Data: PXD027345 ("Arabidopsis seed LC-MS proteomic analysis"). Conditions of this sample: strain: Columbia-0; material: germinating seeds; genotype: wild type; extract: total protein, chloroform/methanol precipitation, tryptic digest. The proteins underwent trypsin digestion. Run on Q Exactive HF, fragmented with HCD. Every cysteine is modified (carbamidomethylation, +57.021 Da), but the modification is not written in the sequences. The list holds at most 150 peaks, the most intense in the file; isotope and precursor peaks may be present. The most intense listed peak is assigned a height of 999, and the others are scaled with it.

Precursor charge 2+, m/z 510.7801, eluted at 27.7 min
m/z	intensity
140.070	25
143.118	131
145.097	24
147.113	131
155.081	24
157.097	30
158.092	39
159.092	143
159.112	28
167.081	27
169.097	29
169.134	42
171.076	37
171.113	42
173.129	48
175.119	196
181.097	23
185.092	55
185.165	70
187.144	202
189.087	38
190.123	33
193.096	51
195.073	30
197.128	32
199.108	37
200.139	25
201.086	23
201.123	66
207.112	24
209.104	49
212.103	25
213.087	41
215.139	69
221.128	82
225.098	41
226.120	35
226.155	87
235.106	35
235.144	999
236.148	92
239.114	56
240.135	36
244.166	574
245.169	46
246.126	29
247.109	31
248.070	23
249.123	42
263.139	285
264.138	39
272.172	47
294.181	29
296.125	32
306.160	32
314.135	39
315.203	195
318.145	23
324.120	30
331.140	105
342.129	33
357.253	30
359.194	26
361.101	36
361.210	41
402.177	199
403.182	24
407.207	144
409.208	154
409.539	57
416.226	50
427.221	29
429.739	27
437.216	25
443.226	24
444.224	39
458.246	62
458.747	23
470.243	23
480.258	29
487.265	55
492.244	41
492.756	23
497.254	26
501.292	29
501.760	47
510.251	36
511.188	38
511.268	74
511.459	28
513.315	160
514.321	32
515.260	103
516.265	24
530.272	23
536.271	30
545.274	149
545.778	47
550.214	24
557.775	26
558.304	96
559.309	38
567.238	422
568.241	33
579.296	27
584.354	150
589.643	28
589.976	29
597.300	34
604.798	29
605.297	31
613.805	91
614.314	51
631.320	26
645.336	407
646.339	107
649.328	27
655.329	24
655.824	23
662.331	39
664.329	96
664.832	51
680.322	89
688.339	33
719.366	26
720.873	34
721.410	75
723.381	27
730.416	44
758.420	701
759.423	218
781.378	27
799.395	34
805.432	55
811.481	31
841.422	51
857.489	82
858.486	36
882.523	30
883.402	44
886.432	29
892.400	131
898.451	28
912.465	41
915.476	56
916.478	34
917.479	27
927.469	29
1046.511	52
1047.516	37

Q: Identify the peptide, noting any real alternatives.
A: YVISGWAPK
Posterior probability: 99%

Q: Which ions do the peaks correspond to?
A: 147.113 y1; 159.092 immonium W; 226.155 y2-H2O; 235.144 a2; 236.148 a2 13C; 244.166 y2; 245.169 y2 13C; 263.139 b2; 315.203 y3; 331.140 int(SGW); 402.177 int(SGWA); 403.182 int(SGWA) 13C; 444.224 int(ISGW); 558.304 y5; 559.309 y5 13C; 645.336 y6; 646.339 y6 13C; 758.420 y7; 759.423 y7 13C; 857.489 y8; 858.486 y8 13C

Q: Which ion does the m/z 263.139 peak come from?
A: Ion: b2. m/z: 263.139. Corresponds to the first 2 residues (YV), charge 1+.

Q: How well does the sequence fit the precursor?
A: Calculation gives m/z 510.7793, hence an error of +1.6 ppm.